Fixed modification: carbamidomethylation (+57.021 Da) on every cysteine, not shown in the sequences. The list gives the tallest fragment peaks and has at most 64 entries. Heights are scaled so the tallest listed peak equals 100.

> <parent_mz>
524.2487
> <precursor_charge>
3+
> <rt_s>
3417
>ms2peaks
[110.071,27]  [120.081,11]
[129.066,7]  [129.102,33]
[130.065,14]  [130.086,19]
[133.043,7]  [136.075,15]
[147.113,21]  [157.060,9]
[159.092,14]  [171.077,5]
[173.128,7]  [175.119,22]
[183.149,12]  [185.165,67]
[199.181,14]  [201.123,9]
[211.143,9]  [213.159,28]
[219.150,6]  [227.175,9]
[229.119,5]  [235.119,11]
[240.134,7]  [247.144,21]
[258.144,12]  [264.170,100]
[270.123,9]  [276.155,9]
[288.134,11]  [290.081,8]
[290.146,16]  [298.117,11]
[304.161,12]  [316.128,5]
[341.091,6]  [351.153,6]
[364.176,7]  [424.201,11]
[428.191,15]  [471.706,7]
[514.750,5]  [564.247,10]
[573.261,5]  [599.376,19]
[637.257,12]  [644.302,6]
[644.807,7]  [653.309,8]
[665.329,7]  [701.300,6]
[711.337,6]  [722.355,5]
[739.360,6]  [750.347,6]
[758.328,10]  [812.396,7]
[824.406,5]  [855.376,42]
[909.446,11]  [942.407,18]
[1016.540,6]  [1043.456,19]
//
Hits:
- LVEWTSPGHMEER (confidence 99%)
Mods: none; Elemental formula: C68H103N19O22S; Calculated mass: 1569.7246 Da; Error: -0.2 ppm; Backbone bonds with an ion: 9 of 12; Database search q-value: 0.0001; Observed mass: 1569.724 Da; Residues the ladder does not order: L1-V2, E3-W4, M10-E11
Peak annotations: 175.119 -> y1; 304.161 -> y2; 564.247 -> y4; 701.300 -> y5; 351.153 -> y5^2; 758.328 -> y6; 855.376 -> y7; 428.191 -> y7^2; 942.407 -> y8; 471.706 -> y8^2; 1043.456 -> y9; 213.159 -> b2; 185.165 -> a2; 110.071 -> Imm-H; 159.092 -> Imm-W

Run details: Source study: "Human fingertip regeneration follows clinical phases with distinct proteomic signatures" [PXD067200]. Sample origin: Homo sapiens. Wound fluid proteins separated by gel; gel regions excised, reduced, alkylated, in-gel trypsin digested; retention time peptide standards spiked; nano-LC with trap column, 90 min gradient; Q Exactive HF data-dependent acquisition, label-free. Sample details: material: wound fluid; clinical group: fingertip amputation wound; treatment: silicone finger cap. The proteins underwent trypsin digestion. Which instrument? Q Exactive HF.